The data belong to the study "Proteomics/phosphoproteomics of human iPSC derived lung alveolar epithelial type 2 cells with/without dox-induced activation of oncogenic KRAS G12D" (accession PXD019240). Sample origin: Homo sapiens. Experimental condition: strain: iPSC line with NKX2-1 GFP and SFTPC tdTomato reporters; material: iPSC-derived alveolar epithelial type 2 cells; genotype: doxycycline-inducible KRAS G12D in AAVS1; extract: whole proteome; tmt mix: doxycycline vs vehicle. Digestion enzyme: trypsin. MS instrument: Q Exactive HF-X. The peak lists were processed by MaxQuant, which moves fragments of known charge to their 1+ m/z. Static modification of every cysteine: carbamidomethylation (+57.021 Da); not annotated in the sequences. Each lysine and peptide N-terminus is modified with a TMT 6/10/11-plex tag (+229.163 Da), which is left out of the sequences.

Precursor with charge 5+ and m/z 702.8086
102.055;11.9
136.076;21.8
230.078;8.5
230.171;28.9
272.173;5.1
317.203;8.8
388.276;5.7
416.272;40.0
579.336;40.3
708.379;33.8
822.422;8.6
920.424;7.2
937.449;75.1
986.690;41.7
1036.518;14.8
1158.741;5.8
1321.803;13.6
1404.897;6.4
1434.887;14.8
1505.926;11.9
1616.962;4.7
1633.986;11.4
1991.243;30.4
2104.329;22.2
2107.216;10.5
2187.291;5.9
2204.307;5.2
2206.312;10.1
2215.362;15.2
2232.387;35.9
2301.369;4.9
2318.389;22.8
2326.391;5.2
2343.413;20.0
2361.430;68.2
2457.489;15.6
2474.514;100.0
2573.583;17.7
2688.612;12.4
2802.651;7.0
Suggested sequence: SVYENDVLEQLKQALYGDKKPR 0.99
Error: +0.0 ppm
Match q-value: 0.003
Taxon: Homo sapiens
Neutral mass: 3509.007 Da
Annotation: Imm-E (102.055) | Imm-Y (136.076) | int. ND (230.078) | cleaved tag (230.171) | y2 (272.173) | b1 (317.203) | a2 (388.276) | b2 (416.272) | b3 (579.336) | b4 (708.379) | b5 (822.422) | b6-NH3 (920.424) | b6 (937.449) | y4 (986.690) | b7 (1036.518) | y6 (1158.741) | y7 (1321.803) | y8 (1434.887) | y9 (1505.926) | y10-NH3 (1616.962) | y10 (1633.986) | y11 (1991.243) | y12 (2104.329) | y13-NH3 (2215.362) | y13 (2232.387) | y14-H2O (2343.413) | y14 (2361.430) | y15-NH3 (2457.489) | y15 (2474.514) | y16 (2573.583) | y17 (2688.612) | y18 (2802.651)